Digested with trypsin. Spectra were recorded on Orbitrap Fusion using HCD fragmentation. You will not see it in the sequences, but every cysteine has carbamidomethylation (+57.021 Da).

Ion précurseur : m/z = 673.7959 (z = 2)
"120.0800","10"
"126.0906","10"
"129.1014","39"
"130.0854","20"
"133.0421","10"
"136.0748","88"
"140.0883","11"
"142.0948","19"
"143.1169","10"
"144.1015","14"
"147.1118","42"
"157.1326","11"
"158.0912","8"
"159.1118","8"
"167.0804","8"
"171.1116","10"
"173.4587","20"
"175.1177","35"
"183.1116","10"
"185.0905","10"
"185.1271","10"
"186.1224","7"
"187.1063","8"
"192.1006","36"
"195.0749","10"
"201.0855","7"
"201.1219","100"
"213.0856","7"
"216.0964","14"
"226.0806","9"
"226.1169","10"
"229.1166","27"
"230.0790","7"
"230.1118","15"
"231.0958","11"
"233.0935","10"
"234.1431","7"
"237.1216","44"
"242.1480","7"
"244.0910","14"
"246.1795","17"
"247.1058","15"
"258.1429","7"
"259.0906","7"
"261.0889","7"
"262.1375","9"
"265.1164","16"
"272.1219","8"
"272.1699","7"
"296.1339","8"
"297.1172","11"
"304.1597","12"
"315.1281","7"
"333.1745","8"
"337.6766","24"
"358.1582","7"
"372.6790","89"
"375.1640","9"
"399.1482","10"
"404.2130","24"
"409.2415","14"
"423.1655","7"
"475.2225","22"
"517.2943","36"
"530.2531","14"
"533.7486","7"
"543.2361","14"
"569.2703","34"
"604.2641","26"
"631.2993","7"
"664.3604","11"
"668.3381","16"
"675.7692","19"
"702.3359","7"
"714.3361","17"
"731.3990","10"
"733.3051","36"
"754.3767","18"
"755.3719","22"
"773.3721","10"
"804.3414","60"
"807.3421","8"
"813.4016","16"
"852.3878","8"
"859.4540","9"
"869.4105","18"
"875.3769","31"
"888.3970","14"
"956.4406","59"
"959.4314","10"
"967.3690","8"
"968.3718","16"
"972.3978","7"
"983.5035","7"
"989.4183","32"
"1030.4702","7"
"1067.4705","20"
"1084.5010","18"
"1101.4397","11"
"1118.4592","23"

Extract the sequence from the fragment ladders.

The precursor ion (m/z 673.7959, charge 2+) has a neutral mass of 1345.577 Da.

y-ion ladder, read starting at the C-terminus, from H2O plus a proton (19.018):
y1 175.1177: +156.0999 = R
y2 304.1597: +129.0420 = E
y4 475.2225: +171.0628 = tentatively G + N, order unknown
y5 604.2641: +129.0416 = E
y6 733.3051: +129.0410 = E
y7 804.3414: +71.0363 = A
y8 875.3769: +71.0355 = A
y9 989.4183: +114.0414 = N
y10 1118.4592: +129.0409 = E
What remains between the final y ion and the whole peptide (MH+)? 228.13 = tentatively D + L/I, or E + V, order unknown

The b series goes from the N-terminus, and its starting value is a proton (1.007):
b2 229.1166: +228.1093 = tentatively D + L/I, or E + V, or M + P, order unknown
b3 358.1582: +129.0416 = E
b5 543.2361: +185.0779 = tentatively A + N, or G + Q, order unknown

The steps fix {228.1093}ENAAEE{171.0628}ER, where a mass stands for residues that they leave open.

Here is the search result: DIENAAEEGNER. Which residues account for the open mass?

DI accounts for the 228.1093 gap (calc. 228.111).
GN accounts for the 171.0628 gap (calc. 171.064).
Its calculated mass is 1345.575 Da, and the precursor gives 1345.577.

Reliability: very high
Fragment assignments: a2 = 201.1219 | y7 = 804.3414 | y6 = 733.3051 | y1 = 175.1177 | y9 = 989.4183 | y8 = 875.3769 | b2 = 229.1166 | y5 = 604.2641 | y10 = 1118.4592 | y4 = 475.2225 | b5 = 543.2361 | y2 = 304.1597 | int ENA-H2O = 297.1172 | y10-NH3 = 1101.4397 | y1-NH3 = 158.0912 | int AAE = 272.1219 | b3 = 358.1582 | int ENA = 315.1281 | y9-NH3 = 972.3978